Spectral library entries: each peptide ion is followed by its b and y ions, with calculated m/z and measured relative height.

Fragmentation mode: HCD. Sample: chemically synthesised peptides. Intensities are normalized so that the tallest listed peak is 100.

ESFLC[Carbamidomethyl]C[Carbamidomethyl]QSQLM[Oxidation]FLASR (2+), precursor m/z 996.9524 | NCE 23
{175.1190, 13.1} <y1>
{262.1510, 67.8} <y2>
{333.1881, 100.0} <y3>
{364.1503, 30.5} <b3>
{446.2722, 35.4} <y4>
{477.2344, 16.5} <b4>
{593.3406, 57.4} <y5>
{637.2650, 14.6} <b5>
{678.8235, 10.3} <y11^2>
{740.3760, 52.6} <y6>
{758.8389, 79.2} <y12^2>
{797.2957, 6.1} <b6>
{815.3809, 46.8} <y13^2>
{853.4600, 45.6} <y7>
{888.9152, 41.1} <y14^2>
{925.3542, 13.3} <b7>
{981.5186, 32.3} <y8>
{1012.3863, 10.4} <b8>
{1068.5507, 84.5} <y9>
{1140.4448, 11.0} <b9>
{1196.6093, 28.9} <y10>
{1253.5289, 17.5} <b10>
{1356.6399, 76.6} <y11>
{1400.5643, 17.3} <b11>
{1516.6705, 79.2} <y12>
{1547.6327, 13.4} <b12>
{1660.7168, 29.0} <b13>
{1731.7539, 15.1} <b14>
{1818.7859, 5.2} <b15>

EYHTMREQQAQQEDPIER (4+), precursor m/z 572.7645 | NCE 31
{175.1190, 9.1} <y1>
{257.6528, 31.4} <y4^2>
{304.1616, 9.1} <y2>
{315.1663, 3.2} <y5^2>
{401.8452, 1.9} <b9^3>
{417.2456, 14.0} <y3>
{425.5243, 1.3} <b10^3>
{430.1721, 6.7} <b3>
{468.2104, 0.5} <b11^3>
{474.2056, 0.5} <b7^2>
{510.8966, 0.4} <b12^3>
{514.2984, 100.0} <y4>
{531.2198, 2.1} <b4>
{538.2349, 9.2} <b8^2>
{602.2642, 25.9} <b9^2>
{629.3253, 21.7} <y5>
{637.7828, 30.0} <b10^2>
{701.8121, 20.5} <b11^2>
{705.3130, 1.7} <b17^3>
{758.3679, 13.7} <y6>
{765.8413, 5.6} <b12^2>
{818.3614, 1.3} <b6>
{830.3626, 1.4} <b13^2>
{886.4265, 6.1} <y7>
{887.8761, 1.8} <b14^2>
{947.4040, 0.7} <b7>
{1057.4658, 0.8} <b17^2>
{1075.4625, 2.7} <b8>
{1203.5211, 2.7} <b9>
{1274.5582, 2.4} <b10>
{1402.6168, 0.8} <b11>

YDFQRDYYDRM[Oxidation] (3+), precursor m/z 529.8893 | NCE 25
{166.0532, 1.6} <y1>
{279.0975, 22.5} <b2>
{300.6259, 1.7} <y4^2>
{322.1544, 3.3} <y2>
{355.6665, 1.2} <b5^2>
{382.1576, 0.7} <y5^2>
{413.1799, 2.6} <b6^2>
{426.1660, 1.1} <b3>
{437.1813, 8.9} <y3>
{494.7116, 1.4} <b7^2>
{517.7216, 7.9} <y7^2>
{554.2245, 0.3} <b4>
{576.2433, 0.2} <b8^2>
{581.7509, 16.7} <y8^2>
{600.2446, 11.6} <y4>
{655.2852, 100.0} <y9^2>
{710.3256, 0.9} <b5>
{711.8073, 0.7} <b10^2>
{712.7986, 85.5} <y10^2>
{763.3079, 2.1} <y5>
{825.3526, 2.2} <b6>
{878.3349, 1.1} <y6>
{988.4159, 2.1} <b7>